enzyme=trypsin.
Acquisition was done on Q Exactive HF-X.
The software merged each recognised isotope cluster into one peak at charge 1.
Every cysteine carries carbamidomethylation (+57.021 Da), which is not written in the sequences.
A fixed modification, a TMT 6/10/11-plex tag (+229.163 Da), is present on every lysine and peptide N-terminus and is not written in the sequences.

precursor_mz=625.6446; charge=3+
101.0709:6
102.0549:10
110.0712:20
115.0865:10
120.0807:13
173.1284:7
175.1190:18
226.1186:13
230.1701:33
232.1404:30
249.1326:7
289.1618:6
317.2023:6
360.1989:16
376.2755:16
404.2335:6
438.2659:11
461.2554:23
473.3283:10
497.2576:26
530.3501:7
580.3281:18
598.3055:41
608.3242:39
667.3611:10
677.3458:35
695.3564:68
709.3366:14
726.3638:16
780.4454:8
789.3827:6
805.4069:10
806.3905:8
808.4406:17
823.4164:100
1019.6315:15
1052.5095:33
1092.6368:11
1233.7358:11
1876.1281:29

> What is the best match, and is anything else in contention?
  SSGFSLEDPQTHANR, probability 99%

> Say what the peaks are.
823.4164 [y7]; 695.3564 [b5]; 598.3055 [y5]; 608.3242 [b4]; 677.3458 [b5-H2O]; 230.1701 [cleaved tag]; 1052.5095 [b8]; 497.2576 [y4]; 461.2554 [b3]; 110.0712 [imm(H)]; 175.1190 [y1]; 580.3281 [a4]; 808.4406 [b6]; 360.1989 [y3]; 726.3638 [y6]; 709.3366 [y6-NH3]; 226.1186 [PQ internal]; 120.0807 [imm(F)]; 102.0549 [imm(E)]; 667.3611 [a5]; 805.4069 [y7-H2O]; 806.3905 [y7-NH3]; 780.4454 [a6]; 249.1326 [y4²⁺]; 101.0709 [imm(Q)]; 317.2023 [b1]; 289.1618 [y2]; 404.2335 [b2]